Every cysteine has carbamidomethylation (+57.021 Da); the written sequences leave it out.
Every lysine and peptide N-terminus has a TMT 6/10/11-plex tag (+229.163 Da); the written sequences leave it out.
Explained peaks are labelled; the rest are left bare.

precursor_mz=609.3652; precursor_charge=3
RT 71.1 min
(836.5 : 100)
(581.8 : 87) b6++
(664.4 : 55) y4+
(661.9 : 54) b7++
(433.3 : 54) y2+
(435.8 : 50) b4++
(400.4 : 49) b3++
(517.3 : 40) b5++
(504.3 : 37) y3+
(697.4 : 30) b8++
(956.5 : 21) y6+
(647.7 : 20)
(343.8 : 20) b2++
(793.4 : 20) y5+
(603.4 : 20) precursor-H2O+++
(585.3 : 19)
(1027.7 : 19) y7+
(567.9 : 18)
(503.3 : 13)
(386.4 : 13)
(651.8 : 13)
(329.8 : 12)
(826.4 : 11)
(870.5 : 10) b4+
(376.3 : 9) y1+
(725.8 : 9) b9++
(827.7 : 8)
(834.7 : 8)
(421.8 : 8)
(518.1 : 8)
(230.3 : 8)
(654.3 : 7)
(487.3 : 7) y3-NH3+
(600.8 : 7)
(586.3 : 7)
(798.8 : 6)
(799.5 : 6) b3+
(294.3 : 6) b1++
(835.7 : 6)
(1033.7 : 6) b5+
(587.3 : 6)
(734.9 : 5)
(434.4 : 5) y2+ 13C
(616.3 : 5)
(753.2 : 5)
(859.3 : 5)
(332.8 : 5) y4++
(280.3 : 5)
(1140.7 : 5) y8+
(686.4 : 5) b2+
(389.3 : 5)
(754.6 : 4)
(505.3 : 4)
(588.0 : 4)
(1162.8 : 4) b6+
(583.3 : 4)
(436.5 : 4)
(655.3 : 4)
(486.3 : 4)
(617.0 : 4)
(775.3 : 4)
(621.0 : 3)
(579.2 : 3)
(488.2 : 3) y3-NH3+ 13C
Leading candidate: KVIAYECAGK 99%
Chemical formula: C74[13C]12H143N16[15N]3O21S
Precursor error: -0.1 ppm
Intensity explained: 63%
Cleavages seen: 9 of 9
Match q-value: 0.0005
Organism: Paratrimastix pyriformis
Peptide ends: one end was not made by the enzyme
Residues the ladder does not order: none

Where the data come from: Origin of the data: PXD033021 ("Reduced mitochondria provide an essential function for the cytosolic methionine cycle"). organism=Paratrimastix pyriformis. The sample: material: cells; tmt channels: differential centrifugation subcellular fractions (LOPIT). Proteolysis was carried out with trypsin. Peptides were fragmented with CID and the spectra were recorded on Orbitrap Fusion. Fragment tolerance: 0.5 m/z.